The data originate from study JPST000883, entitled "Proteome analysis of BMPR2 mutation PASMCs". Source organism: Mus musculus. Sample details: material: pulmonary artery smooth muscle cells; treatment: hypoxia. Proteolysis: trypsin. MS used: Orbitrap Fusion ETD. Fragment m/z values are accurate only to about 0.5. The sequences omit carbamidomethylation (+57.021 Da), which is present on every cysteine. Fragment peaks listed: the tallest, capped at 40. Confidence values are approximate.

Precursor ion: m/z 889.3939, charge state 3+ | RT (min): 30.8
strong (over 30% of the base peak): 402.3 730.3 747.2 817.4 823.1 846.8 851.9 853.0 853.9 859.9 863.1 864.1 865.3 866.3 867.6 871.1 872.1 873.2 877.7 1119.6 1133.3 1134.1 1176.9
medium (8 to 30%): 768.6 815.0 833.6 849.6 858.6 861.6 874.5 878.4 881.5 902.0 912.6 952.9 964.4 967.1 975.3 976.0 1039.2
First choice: SIIDCKFNTESQGCNHEEDAGVR (confidence 90%)
Modifications: only the fixed ones; Elemental formula: C107H168N34O42S2; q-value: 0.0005; Organism: Mus musculus; Residues whose order the peaks leave open: S1-I3, N8-N15, H16-D19, A20-R23
Ion assignments: 402.3 (y4+) | 877.7 (b15++) | 902.0 (y16++) | 912.6 (y8+) | 975.3 (y17++) | 1039.2 (y18++) | 1119.6 (y19++) | 1133.3 (b19++) | 1176.9 (y20++)